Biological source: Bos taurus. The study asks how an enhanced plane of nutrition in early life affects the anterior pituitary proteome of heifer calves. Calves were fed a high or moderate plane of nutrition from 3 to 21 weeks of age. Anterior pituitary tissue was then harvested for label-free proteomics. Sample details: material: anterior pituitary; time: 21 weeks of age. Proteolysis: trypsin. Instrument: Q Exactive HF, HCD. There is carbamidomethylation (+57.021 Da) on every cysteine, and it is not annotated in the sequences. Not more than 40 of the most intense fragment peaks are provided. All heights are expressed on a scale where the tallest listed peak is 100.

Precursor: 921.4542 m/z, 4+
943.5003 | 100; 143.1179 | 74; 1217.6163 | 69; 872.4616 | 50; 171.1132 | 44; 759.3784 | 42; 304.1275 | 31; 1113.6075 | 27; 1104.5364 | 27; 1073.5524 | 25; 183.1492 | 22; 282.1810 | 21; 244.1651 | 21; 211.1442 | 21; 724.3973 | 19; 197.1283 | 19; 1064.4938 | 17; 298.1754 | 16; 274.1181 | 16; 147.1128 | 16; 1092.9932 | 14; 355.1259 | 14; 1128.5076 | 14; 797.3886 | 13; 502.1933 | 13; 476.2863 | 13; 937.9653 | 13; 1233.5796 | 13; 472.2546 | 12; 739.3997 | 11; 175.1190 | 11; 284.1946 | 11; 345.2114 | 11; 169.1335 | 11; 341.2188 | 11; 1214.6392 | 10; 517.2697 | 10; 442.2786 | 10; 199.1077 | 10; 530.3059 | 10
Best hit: (+42.01)-AAPPDPRDELLPLAGPGSQWLGDRGEGEDEAVTPK, probability 0.90
Molecular formula: C160H248N44O56
Calculated monoisotopic mass: 3681.7911 Da
Precursor mass error: -0.9 ppm
Share of listed intensity explained: 33%
Backbone bonds with an ion: 9 of 34
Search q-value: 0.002
Organism: Bos taurus
Precursor neutral mass: 3681.788 Da
Stretches of unproven order: A1-L10, P12-L13, P16-E28, D29-V32
Peak labels: 147.1128 y1, 244.1651 y2, 345.2114 y3, 759.3784 y7, 1064.4938 y20(2+), 1092.9932 y21(2+), 1128.5076 y22(2+), 1233.5796 y24(2+), 1104.5364 b10, 1217.6163 b11, 282.1810 internal PLA, 298.1754 internal VTP, 724.3973 internal PRDELL